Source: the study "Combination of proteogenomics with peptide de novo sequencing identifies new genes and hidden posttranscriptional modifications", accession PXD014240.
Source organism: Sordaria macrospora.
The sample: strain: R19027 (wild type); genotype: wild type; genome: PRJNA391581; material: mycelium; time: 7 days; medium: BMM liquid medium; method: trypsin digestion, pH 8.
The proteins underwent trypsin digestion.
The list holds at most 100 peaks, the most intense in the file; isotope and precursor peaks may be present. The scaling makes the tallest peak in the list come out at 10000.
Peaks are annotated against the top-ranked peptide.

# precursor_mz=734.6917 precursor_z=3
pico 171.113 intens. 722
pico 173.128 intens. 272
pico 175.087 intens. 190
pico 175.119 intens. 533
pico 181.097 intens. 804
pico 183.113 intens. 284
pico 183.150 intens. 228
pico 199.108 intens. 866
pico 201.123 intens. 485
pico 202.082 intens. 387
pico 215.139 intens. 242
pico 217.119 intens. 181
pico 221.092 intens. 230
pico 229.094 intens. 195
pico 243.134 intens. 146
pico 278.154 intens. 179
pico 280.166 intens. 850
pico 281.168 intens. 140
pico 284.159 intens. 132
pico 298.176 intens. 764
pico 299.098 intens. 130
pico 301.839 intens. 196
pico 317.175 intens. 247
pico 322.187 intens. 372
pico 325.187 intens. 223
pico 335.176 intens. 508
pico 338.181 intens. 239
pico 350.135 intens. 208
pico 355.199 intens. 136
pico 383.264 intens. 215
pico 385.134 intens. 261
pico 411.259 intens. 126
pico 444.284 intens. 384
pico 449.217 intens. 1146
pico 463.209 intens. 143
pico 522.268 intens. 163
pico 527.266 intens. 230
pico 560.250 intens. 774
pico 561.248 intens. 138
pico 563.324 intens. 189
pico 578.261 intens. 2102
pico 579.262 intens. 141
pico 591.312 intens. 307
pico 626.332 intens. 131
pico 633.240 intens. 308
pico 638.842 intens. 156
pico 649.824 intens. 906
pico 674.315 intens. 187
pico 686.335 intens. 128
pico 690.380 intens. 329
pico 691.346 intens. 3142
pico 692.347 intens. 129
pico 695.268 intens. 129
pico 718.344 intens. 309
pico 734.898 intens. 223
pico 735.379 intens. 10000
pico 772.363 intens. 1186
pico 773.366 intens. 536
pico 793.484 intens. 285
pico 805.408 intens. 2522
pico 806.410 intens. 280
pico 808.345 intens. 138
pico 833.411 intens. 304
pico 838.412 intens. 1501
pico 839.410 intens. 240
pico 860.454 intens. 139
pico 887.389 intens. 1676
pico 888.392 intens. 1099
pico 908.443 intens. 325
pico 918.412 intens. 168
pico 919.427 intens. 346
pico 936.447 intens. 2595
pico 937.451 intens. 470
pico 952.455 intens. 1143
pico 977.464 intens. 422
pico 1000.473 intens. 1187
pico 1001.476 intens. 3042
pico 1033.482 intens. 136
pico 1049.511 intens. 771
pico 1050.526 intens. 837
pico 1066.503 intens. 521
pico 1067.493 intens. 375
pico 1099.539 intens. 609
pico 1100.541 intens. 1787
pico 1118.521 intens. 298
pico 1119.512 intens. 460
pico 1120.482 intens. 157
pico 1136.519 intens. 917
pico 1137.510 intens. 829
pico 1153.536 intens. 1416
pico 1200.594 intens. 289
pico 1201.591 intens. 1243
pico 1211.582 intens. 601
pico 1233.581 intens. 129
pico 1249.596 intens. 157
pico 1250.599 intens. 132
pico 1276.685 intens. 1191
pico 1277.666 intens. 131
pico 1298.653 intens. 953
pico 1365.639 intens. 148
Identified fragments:
- 278.154: y2
- 335.176: y3
- 350.135: internal-GYE
- 449.217: y4
- 560.250: y5-18
- 578.261: y5
- 579.262: y5 M+1
- 591.312: b5
- 674.315: y6-17
- 690.380: b6
- 691.346: y6
- 692.347: y6 M+1
- 805.408: b7
- 806.410: b7 M+1
- 838.412: y7
- 839.410: y7 M+1
- 919.427: b8-17
- 936.447: b8
- 937.451: b8 M+1
- 952.455: y8
- 1066.503: y9
- 1153.536: y10
- 1233.581: b11-17
- 1249.596: y11-17
- 1250.599: y11-17 M+1
Candidate: KIGYEVDMLSNNFIENGMK (confident)
Modified residues: none
Mass error: +1.6 ppm
Bond coverage: 13 of 18
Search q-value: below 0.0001
Protein match: S-adenosyl-L-methionine-dependent methyltransferase (SMACR_09840, A0A8S8Z961)
Position in protein: 232-250
Likely interfering peptide: GIPTVIDSYAEFR, charge 2, m/z 734.38; its peaks: b2 171.113, y1 175.119, y2 322.187, y4 522.268, y6 772.363, y7 887.389, y8 1000.473, y9 1099.539, y10 1200.594